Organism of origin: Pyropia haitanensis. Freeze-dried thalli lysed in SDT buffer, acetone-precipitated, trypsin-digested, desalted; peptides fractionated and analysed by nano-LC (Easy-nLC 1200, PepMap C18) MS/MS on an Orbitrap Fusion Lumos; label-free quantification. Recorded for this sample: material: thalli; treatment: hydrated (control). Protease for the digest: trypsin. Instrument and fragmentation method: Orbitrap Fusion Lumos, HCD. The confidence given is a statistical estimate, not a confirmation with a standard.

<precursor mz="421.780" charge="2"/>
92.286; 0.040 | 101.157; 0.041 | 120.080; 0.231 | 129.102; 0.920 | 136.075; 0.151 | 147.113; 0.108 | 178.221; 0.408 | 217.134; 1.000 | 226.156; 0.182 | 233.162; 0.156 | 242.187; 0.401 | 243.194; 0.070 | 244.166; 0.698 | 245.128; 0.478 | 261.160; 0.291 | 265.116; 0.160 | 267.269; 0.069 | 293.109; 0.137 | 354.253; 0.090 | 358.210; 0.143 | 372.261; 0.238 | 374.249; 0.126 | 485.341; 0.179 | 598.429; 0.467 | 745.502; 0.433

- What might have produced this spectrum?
  PFLLKPK - firm, 99%

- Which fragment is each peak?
  120.080 [F immonium], 129.102 [y1-18], 147.113 [y1], 217.134 [a2], 226.156 [y2-18], 242.187 [LK internal], 244.166 [y2], 245.128 [b2], 261.160 [FL internal], 354.253 [y3-18], 358.210 [b3], 372.261 [y3], 485.341 [y4], 598.429 [y5], 745.502 [y6]

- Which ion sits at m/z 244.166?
  m/z 244.166 corresponds to y2, i.e. the last 2 residues (PK), charge 1+.

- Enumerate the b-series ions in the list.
  b2 and b3.

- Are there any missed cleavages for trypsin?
  None were missed.